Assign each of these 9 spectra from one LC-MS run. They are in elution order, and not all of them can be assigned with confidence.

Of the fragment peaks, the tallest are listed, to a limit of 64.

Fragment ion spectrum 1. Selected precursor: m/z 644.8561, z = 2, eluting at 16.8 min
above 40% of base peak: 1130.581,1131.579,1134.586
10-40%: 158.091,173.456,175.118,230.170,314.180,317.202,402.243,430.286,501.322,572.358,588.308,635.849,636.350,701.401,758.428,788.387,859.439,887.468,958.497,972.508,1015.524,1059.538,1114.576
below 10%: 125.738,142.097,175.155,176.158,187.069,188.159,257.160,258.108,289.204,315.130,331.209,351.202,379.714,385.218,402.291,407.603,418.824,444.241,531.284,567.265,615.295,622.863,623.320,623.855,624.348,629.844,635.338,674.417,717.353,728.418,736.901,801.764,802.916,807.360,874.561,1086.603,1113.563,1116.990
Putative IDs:
- (+229.16)-SLAAEGEAGVR (prob. 0.99)
Mods: a TMT 6/10/11-plex tag on the N-terminus
Calculated mass: 1287.6986 Da
Order not fixed by the main ion series: none
Explained peaks:
- 402.243: y4
- 887.468: b7
- 230.170: intact tag
- 175.118: y1
- 1015.524: b9
- 317.202: b1
- 588.308: y6
- 701.401: b5
- 501.322: b3
- 972.508: y10
- 758.428: b6
- 636.350: precursor-NH3^2
- 572.358: b4
- 430.286: b2
- 635.849: precursor-H2O^2
- 788.387: y8
- 1114.576: b10
- 314.180: y3-NH3
- 958.497: b8
- 158.091: y1-NH3
- 717.353: y7
- 385.218: y4-NH3
- 289.204: a1
- 402.291: a2
- 531.284: y5
- 331.209: y3
- 257.160: y2-NH3
- 187.069: internal EG
- 315.130: internal GEAG
- 258.108: internal AEG

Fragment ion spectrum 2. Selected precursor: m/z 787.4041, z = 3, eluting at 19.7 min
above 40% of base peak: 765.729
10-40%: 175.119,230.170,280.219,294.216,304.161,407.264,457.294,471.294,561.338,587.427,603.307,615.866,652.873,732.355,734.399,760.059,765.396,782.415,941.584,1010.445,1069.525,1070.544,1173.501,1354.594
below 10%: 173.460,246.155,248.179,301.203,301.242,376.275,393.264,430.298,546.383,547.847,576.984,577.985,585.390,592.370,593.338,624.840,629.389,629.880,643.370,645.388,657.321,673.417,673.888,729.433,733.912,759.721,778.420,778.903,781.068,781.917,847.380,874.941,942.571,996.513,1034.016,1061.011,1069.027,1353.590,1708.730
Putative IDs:
- (+229.16)-K(+229.16)PEQPM(+15.99)YYDEGLEER picked at isotope +2 (prob. 0.90)
Mods: a TMT 6/10/11-plex tag on the N-terminus, a TMT 6/10/11-plex tag on K1 and oxidation on M6
Calculated mass: 2357.1615 Da
Order not fixed by the main ion series: P2-E3, P5-M6, G11-E13
Explained peaks:
- 765.729: precursor-CH4SO^3 M+1
- 765.396: precursor-CH4SO^3
- 471.294: b4^2
- 230.170: intact tag
- 407.264: b3^2
- 732.355: y6
- 587.427: b1
- 304.161: y2
- 1354.594: y11-CH4SO M+1
- 1173.501: y9
- 294.216: b1^2
- 175.119: y1
- 1010.445: y8
- 941.584: b4
- 603.307: y5
- 1353.590: y11-CH4SO
- 847.380: y7
- 593.338: b6^2

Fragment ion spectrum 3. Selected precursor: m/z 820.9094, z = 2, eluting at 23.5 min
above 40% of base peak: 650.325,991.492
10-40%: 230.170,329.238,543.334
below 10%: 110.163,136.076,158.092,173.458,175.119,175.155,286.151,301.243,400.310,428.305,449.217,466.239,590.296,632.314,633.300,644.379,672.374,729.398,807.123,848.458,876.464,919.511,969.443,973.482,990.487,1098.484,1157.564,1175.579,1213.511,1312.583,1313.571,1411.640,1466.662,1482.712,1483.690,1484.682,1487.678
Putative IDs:
- (+229.16)-VVDEGFDPSYGAR (prob. 0.99)
Mods: a TMT 6/10/11-plex tag on the N-terminus
Calculated mass: 1639.8045 Da
Order not fixed by the main ion series: P8-S9, Y10-A12
Explained peaks:
- 650.325: y6
- 991.492: b7
- 543.334: b3
- 230.170: intact tag
- 329.238: b1
- 301.243: a1
- 1098.484: y10
- 428.305: b2
- 672.374: b4
- 633.300: y6-NH3
- 175.119: y1
- 1312.583: y12
- 876.464: b6
- 969.443: y9
- 1213.511: y11
- 632.314: y6-H2O
- 729.398: b5
- 136.076: Imm-Y
- 449.217: y4-NH3
- 286.151: y3-NH3
- 1157.564: b9-H2O
- 1175.579: b9
- 644.379: a4
- 158.092: y1-NH3
- 400.310: a2
- 973.482: b7-H2O
- 466.239: y4

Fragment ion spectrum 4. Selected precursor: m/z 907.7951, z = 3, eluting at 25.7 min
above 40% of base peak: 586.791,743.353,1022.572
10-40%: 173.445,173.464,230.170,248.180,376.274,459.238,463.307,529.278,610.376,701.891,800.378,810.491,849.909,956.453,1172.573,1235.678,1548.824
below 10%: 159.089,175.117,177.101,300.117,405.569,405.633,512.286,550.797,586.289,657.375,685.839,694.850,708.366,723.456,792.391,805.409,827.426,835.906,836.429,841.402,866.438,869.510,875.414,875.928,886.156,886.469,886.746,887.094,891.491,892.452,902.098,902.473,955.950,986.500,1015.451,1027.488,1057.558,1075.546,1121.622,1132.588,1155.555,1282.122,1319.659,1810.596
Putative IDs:
- (+229.16)-NDVVREDDPTN(+0.98)NVPDSIFSK(+229.16) picked at isotope +1 (prob. 0.90)
Mods: a TMT 6/10/11-plex tag on the N-terminus, deamidation on N11 and a TMT 6/10/11-plex tag on K20
Calculated mass: 2719.3706 Da
Order not fixed by the main ion series: N1-D2, R5-D7, P9-T10, P14-D15
Explained peaks:
- 586.791: b8^2
- 743.353: b11^2
- 1022.572: y7
- 230.170: intact tag
- 1235.678: y9
- 376.274: y1
- 610.376: y3
- 810.491: y5
- 800.378: b12^2
- 529.278: b7^2
- 1172.573: b8
- 849.909: b13^2
- 459.238: b2
- 463.307: y2
- 956.453: b15^2 M+1
- 1548.824: y12
- 955.950: b15^2
- 657.375: b4
- 685.839: b10^2
- 300.117: internal PDS
- 1155.555: b8-NH3
- 841.402: b13-NH3^2
- 723.456: y4

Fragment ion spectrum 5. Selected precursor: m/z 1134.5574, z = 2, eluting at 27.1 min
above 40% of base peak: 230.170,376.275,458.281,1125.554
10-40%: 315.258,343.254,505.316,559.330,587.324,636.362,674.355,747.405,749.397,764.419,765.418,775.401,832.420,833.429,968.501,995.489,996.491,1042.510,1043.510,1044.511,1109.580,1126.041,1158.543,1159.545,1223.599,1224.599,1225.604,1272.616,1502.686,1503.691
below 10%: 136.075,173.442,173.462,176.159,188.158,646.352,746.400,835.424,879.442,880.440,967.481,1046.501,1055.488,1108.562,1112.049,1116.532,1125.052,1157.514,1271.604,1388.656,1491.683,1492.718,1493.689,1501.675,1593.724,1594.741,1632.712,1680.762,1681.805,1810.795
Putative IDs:
- (+229.16)-LDESTGYIDYDQMEK(+229.16) picked at isotope +3 (prob. 0.99)
Mods: a TMT 6/10/11-plex tag on the N-terminus and a TMT 6/10/11-plex tag on K15
Calculated mass: 2264.0924 Da
Order not fixed by the main ion series: none
Explained peaks:
- 230.170: intact tag
- 458.281: b2
- 376.275: y1
- 765.418: y4 M+1
- 1044.511: y6 M+2
- 1225.604: b9 M+2
- 1224.599: b9 M+1
- 764.419: y4
- 1043.510: y6 M+1
- 996.491: b7 M+1
- 505.316: y2
- 343.254: b1
- 747.405: a5
- 587.324: b3
- 995.489: b7
- 833.429: b6 M+1
- 674.355: b4
- 1503.691: b11 M+2
- 315.258: a1
- 1502.686: b11 M+1
- 832.420: b6
- 559.330: a3
- 1223.599: b9
- 1042.510: y6
- 636.362: y3
- 775.401: b5
- 880.440: y5 M+1
- 879.442: y5
- 1108.562: b8
- 136.075: Imm-Y
- 1501.675: b11
- 746.400: y4-H2O

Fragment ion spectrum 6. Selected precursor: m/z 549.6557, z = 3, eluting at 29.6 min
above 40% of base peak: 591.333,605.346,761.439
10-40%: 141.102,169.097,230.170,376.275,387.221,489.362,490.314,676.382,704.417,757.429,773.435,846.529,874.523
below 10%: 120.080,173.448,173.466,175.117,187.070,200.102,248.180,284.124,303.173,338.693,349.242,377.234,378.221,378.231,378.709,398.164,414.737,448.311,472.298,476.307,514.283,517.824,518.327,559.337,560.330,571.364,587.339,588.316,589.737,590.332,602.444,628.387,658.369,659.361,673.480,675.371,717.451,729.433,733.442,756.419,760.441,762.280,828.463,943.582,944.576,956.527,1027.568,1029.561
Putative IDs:
- (+229.16)-FVDIGIPAN(+0.98)NK(+229.16) (prob. 0.95)
- (+229.16)-FVDIGIPANN(+0.98)K(+229.16) (prob. 0.05)
Too few site-determining ions to place the modification firmly.
Mods: a TMT 6/10/11-plex tag on the N-terminus, deamidation on N9 and a TMT 6/10/11-plex tag on K11
Calculated mass: 1645.9445 Da
Order not fixed by the main ion series: none
Explained peaks, taking the likeliest candidate:
- 761.439: b5
- 605.346: y3
- 591.333: b3
- 676.382: y4
- 490.314: y2
- 387.221: y5^2
- 376.275: y1
- 773.435: y5
- 874.523: b6
- 230.170: intact tag
- 141.102: internal PA-CO
- 704.417: b4
- 169.097: internal PA
- 846.529: a6
- 377.234: b1
- 476.307: b2
- 284.124: internal PAN(+0.98)
- 588.316: y3-NH3
- 187.070: internal AN(+0.98)
- 349.242: a1
- 378.709: y5-NH3^2
- 120.080: Imm-F
- 448.311: a2
- 658.369: y4-H2O
- 659.361: y4-NH3
- 338.693: y4^2
- 398.164: internal PAN(+0.98)N
- 733.442: a5
- 303.173: y3^2

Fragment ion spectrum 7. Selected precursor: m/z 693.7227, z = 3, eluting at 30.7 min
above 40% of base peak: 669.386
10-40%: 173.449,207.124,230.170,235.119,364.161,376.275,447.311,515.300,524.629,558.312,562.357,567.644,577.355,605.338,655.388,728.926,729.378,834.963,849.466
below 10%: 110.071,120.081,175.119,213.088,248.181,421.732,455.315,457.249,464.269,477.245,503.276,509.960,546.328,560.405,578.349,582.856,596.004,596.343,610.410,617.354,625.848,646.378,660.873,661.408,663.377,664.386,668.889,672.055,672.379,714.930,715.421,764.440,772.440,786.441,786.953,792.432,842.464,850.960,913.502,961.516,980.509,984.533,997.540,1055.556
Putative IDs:
- (+229.16)-FSLSQGMK(+229.16)PHELVF picked at isotope +1 (prob. 0.99)
Mods: a TMT 6/10/11-plex tag on the N-terminus and a TMT 6/10/11-plex tag on K8
Calculated mass: 2077.1436 Da
Order not fixed by the main ion series: F1-S2, Q5-G6, P9-H10, L12-F14
Explained peaks:
- 669.386: b8^2
- 230.170: intact tag
- 849.466: b6
- 364.161: internal PHE
- 577.355: b3
- 786.441: b10^2
- 664.386: b4
- 850.960: b11^2
- 546.328: internal GMK(+229.16)
- 980.509: b7
- 464.269: b2
- 110.071: Imm-H
- 646.378: b4-H2O
- 477.245: internal PHEL
- 120.081: Imm-F
- 660.873: b8-NH3^2

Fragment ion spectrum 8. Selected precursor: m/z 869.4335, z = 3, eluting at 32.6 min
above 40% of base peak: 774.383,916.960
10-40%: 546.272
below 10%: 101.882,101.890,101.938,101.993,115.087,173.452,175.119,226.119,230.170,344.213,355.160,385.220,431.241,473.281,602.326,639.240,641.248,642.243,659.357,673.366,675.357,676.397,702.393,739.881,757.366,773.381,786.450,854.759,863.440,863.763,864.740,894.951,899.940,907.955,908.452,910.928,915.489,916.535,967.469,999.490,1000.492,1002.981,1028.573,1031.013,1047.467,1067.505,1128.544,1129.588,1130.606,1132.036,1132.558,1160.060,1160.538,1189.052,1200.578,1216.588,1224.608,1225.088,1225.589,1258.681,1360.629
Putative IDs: no peptide assigned

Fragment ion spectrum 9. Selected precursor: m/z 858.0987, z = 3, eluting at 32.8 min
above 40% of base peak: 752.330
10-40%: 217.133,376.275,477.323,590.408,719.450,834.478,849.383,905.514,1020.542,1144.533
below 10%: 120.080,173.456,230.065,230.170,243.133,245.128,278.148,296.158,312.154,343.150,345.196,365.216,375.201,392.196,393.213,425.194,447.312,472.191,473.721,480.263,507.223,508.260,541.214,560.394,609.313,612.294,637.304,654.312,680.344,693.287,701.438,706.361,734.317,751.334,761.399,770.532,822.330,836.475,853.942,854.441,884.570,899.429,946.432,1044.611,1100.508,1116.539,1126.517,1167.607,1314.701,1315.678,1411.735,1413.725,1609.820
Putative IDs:
- (+229.16)-DYEDPPPTPFFDAEELTK(+229.16) picked at isotope +3 (prob. 0.99)
Mods: a TMT 6/10/11-plex tag on the N-terminus and a TMT 6/10/11-plex tag on K18
Calculated mass: 2568.2677 Da
Order not fixed by the main ion series: P7-T8, P9-E14
Explained peaks:
- 752.330: b4
- 477.323: y2
- 376.275: y1
- 849.383: b5
- 590.408: y3
- 719.450: y4
- 1144.533: b8
- 217.133: internal PF-CO
- 245.128: internal PF
- 637.304: b3
- 507.223: internal PFFD
- 230.170: intact tag
- 734.317: b4-H2O
- 393.213: internal PPPT
- 508.260: b2
- 296.158: internal PPT
- 701.438: y4-H2O
- 946.432: b6
- 1126.517: b8-H2O
- 345.196: b1
- 392.196: internal PFF
- 120.080: Imm-F
- 1116.539: a8
- 243.133: internal EL
- 278.148: internal PPT-H2O
- 609.313: a3
- 480.263: a2

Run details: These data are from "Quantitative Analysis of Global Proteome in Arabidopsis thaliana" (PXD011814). The origin of the sample is Arabidopsis thaliana. Liquid nitrogen grinding, urea lysis, TCA precipitation, trypsin digestion, TMT 6-plex labelling, high pH RP-HPLC into 18 fractions, nanoLC-MS/MS on Q Exactive with EASY-nLC 1000. Peptides were produced with trypsin as the protease. Precursors were fragmented using HCD; instrument: Q Exactive.